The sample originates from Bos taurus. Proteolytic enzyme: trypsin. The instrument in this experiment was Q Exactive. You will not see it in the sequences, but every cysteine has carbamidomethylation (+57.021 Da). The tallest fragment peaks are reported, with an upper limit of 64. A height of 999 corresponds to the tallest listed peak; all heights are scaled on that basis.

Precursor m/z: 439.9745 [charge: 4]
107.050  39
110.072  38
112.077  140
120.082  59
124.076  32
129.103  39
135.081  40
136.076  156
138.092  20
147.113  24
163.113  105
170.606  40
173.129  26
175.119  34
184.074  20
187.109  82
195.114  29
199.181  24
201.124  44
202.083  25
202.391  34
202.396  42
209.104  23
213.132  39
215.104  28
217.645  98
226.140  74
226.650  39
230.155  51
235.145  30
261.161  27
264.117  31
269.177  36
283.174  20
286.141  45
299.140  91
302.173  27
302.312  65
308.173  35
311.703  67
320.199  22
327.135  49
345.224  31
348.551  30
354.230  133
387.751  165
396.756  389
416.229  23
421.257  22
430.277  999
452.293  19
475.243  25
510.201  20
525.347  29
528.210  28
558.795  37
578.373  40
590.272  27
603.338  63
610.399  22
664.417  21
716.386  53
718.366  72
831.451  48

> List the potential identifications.
YYNSIGDIIDHYRK
Assignment confidence: very high, 99%

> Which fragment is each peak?
y1 = 147.113 | y4 = 603.338 | y4(2+) = 302.173 | y5 = 718.366 | y6 = 831.451 | y6(2+) = 416.229 | y9(2+) = 558.795 | b2 = 327.135 | b4 = 528.210 | y1-H2O = 129.103 | b4-H2O = 510.201 | a2 = 299.140 | immonium H = 110.072 | immonium Y = 136.076

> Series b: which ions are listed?
b2 and b4.

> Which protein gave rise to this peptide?
Ras GTPase-activating protein 1 (RASA1, P09851), residues 412 to 425.

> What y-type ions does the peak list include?
y1, y4, y5, y6 and y9.